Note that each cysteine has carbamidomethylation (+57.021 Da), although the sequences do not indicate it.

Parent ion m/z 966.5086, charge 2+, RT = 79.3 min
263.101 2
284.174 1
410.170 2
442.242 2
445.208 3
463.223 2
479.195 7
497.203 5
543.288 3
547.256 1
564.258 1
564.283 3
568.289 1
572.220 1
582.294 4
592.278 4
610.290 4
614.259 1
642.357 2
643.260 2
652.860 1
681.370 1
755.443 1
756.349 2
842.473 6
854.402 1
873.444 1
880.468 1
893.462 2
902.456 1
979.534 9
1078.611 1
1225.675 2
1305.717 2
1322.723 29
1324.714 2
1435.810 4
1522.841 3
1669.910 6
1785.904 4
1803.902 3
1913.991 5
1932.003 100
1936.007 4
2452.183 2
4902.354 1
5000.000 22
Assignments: 263.101 = b2, 284.174 = y2, 410.170 = b3, 442.242 = y4, 463.223 = internal DFSL, 479.195 = b4-H2O, 497.203 = b4, 543.288 = y5, 568.289 = internal PFVHS, 582.294 = a5, 592.278 = b5-H2O, 610.290 = b5, 642.357 = y6, 652.860 = y12-H2O(2+), 681.370 = internal PFVHSI, 755.443 = y7, 842.473 = y8, 854.402 = b7, 893.462 = b16(2+), 979.534 = y9, 1078.611 = y10, 1225.675 = y11, 1305.717 = y12-NH3, 1322.723 = y12, 1435.810 = y13, 1522.841 = y14, 1669.910 = y15, 1785.904 = b16, 1932.003 = p
Peptide call: FDFSLPFVHSIVTSAHK
Confidence: high
Mods: none; Formula: C92H134N22O24; Monoisotopic mass: 1930.9941 Da; Mass error: +4.4 ppm; Share of listed intensity explained: 78%; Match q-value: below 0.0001; From protein: Histidine decarboxylase (EDS130_LOCUS44128, A0A815SFA2); Location: 348-364; Measured neutral mass: 1931.003 Da; Order not shown by the fragments: F1-D2, S14-A15

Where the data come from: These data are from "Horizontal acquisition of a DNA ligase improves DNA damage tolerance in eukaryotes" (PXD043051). The sample under study is from Adineta vaga. Recorded for this sample: material: whole animal soluble protein extract. The digesting enzyme was trypsin. Instrument | timsTOF Pro.